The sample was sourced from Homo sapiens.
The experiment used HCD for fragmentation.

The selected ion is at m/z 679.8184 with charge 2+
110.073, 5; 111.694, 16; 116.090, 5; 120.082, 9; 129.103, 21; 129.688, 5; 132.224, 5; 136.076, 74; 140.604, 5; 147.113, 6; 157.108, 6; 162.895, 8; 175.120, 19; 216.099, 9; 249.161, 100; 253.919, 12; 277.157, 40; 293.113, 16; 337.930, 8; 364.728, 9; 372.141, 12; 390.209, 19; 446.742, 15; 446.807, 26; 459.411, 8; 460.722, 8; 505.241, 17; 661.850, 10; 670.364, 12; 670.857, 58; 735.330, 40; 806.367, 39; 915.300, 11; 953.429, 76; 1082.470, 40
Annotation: 175.12 = y1; 390.21 = y3; 505.24 = y4; 735.33 = y6; 806.37 = y7; 953.43 = y8; 1082.47 = y9; 277.16 = b2; 157.11 = y1-H2O; 249.16 = a2; 216.10 = internal SQ; 293.11 = internal YE; 120.08 = imm(F); 136.08 = imm(Y)
Match: IYEFATEDSQR [99%]
Chemical formula: C59H87N15O22
Calculated monoisotopic mass: 1357.6150 Da
Precursor mass error: +5.3 ppm
Matched intensity: 65%
Backbone bonds with an ion: 7 of 10
Source protein: Protein yippee-like 5 (YPEL5, P62699)
Protein's organism: Homo sapiens
Measured neutral mass: 1357.622 Da
Residues whose order the peaks leave open: I1-Y2, T6-E7, S9-Q10